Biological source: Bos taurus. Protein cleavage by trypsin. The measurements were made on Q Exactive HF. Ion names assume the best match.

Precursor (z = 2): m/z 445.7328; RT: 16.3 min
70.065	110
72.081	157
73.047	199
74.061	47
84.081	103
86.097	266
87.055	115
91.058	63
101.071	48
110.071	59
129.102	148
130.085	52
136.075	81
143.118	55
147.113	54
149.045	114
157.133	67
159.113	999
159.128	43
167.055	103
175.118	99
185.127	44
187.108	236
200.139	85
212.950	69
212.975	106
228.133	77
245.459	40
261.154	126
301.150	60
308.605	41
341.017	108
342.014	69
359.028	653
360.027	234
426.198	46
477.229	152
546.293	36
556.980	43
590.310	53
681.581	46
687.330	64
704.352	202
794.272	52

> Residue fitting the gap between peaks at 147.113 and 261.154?
The difference is 114.041, which corresponds to asparagine (N), residue mass 114.043.

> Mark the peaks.
a2 159.113; Imm-L/I 86.097; b2 187.108; y6 704.352; Imm-V 72.081; y4 477.229; y1-18 129.102; y2 261.154; Imm-N 87.055; Imm-K-17 84.081; internal NL-28 200.139; internal NL 228.133; y6-17 687.330; b3 301.150; y1 147.113; y5 590.310; y1-17 130.085

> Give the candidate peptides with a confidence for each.
SVNLSENK - 99%

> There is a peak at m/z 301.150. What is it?
The peak at m/z 301.150 comes from b3, that is, the first 3 residues (SVN), charge 1+.

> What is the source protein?
Trafficking protein particle complex subunit 8 (TRAPPC8, A0A3Q1N5L8), residues 1137 to 1144.